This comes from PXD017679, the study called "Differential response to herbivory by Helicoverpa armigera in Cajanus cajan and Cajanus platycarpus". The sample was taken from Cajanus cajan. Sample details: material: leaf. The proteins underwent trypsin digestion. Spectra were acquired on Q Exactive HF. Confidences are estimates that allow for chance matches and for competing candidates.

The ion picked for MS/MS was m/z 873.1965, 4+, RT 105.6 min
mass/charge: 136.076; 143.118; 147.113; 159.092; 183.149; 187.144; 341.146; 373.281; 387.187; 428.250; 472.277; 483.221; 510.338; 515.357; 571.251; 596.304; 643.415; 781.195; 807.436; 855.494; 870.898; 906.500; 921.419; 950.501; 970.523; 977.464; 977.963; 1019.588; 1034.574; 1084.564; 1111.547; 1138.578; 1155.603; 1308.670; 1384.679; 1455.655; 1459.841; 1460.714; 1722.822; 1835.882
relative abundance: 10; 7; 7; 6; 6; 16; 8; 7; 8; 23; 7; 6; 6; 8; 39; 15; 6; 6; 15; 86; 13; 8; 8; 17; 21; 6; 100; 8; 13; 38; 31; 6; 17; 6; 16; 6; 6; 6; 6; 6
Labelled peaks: 977.963 b18++ | 855.494 y8+ | 571.251 internal PGGPFD | 1084.564 y10+ | 1111.547 b21++ | 428.250 y8++ | 970.523 y9+ | 1155.603 y11+ | 1384.679 b12+ | 187.144 y3++ | 596.304 internal PDQAAL | 387.187 b4+ | 341.146 internal PDQ | 515.357 y5+ | 147.113 y1+ | 373.281 y3+ | 483.221 internal PDQAA | 643.415 y6+ | 1138.578 y11-NH3+ | 1308.670 y13-NH3+
Top hit: ITN[Deamidated]GLDFEDKLHPGGPFDPLGLANDPDQAALLK (confidence 80%)